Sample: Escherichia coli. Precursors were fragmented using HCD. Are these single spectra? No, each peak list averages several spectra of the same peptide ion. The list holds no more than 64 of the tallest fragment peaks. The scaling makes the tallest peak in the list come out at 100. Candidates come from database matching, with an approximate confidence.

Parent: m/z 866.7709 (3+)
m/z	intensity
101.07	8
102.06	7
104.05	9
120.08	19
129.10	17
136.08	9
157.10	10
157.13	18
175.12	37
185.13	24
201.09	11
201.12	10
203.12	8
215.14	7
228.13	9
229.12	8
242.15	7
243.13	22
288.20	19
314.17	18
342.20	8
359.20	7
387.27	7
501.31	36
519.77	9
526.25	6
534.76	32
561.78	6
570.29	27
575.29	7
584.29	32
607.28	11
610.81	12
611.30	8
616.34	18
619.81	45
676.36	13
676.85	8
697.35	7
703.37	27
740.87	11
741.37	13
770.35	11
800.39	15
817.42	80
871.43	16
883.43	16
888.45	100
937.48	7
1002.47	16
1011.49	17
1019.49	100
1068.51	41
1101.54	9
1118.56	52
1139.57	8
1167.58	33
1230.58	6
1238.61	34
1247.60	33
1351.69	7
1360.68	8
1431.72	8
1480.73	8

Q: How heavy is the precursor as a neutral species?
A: 2597.291 Da, calculated as (m/z − 1.00728) × 3.

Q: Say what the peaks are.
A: y1 175.12, y2 288.20, y3 387.27, y4 501.31, y5 616.34, y6 703.37, y7 817.42, y8 888.45, y9 1019.49, y10 1118.56, y11 1247.60, y12 1360.68, y13 1431.72, b2 201.09, b6 607.28, b7 770.35, b8 883.43, b9 1011.49, b10 1068.51, b10^2+ 534.76, b11 1167.58, b11^2+ 584.29, b12 1238.61, b12^2+ 619.81, b13 1351.69, b13^2+ 676.36, b14^2+ 740.87, y7-NH3 800.39, y8-NH3 871.43, y9-NH3 1002.47, y10-NH3 1101.54, y11-NH3 1230.58, b11-H2O^2+ 575.29, b12-H2O^2+ 610.81, b12-NH3^2+ 611.30, a11 1139.57, internal-GV-CO 129.10, internal-GV 157.10, internal-AL-CO 157.13, internal-AL 185.13, internal-EV-CO 201.12, internal-LE-CO 215.14, internal-GVA 228.13, internal-EV 229.12, internal-LQ 242.15, internal-LE 243.13, internal-ALE 314.17, internal-LEV 342.20, imm Q 101.07, imm E 102.06, imm M 104.05, imm Y 136.08, b13^2+ 13C 676.85, b14^2+ 13C 741.37

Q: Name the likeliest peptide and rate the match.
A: AETPHAYLQGVALEVMANSDNVLR (firm)

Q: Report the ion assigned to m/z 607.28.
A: Peak at m/z 607.28, assigned b6: the first 6 residues (AETPHA), charge 1+.